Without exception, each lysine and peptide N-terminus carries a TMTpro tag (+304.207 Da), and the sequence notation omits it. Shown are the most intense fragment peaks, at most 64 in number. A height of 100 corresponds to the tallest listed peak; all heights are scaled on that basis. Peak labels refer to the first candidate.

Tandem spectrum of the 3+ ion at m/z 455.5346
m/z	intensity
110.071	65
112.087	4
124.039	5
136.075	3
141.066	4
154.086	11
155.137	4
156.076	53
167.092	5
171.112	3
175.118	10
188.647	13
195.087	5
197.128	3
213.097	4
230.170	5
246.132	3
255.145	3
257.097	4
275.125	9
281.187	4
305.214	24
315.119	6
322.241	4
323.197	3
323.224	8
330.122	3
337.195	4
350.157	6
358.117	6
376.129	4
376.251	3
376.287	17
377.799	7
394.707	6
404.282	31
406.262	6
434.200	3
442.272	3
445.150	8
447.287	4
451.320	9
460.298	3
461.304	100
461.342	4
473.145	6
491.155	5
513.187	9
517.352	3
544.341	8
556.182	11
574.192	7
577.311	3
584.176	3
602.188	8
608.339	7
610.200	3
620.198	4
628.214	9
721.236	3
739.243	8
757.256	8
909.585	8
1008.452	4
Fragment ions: 461.30: b(2) | 110.07: immonium H | 156.08: y(1) | 404.28: b(1) | 305.21: cleaved tag | 376.29: a(1) | 275.13: y(2)-18 | 628.21: y(5) | 513.19: y(4) | 544.34: b(3)-64 | 739.24: y(6)-18 | 757.26: y(6) | 608.34: b(3) | 473.15: int(DM[+31.9898]GH) | 350.16: y(3) | 358.12: int(M[+31.9898]GH) | 167.09: int(GH-28) | 195.09: int(GH) | 257.10: y(4)^2 | 610.20: y(5)-18 | 434.20: p-64^3
Peptide: VGM[+15.9949]EDM[+31.9898]GHH, fairly high
PTMs: oxidation on M3 and dioxidation on M6
Elemental formula: C48[13C]7H86N14[15N]2O20S2
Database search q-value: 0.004
Protein match: Tubulointerstitial nephritis antigen-like (Tinagl1, Q99JR5)
Position in protein: 458-466
Organism: Mus musculus
Residues the ladder does not order: G7-H8

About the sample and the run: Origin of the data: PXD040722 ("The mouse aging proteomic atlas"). In terms of species, the sample is from Mus musculus. Sample conditions: strain: C57BL/6J; genotype: wild type; mixed in run: ages 6, 15, 24 and 30 months. The digesting enzyme was trypsin. Tandem mass spectra were obtained on Orbitrap Fusion Lumos.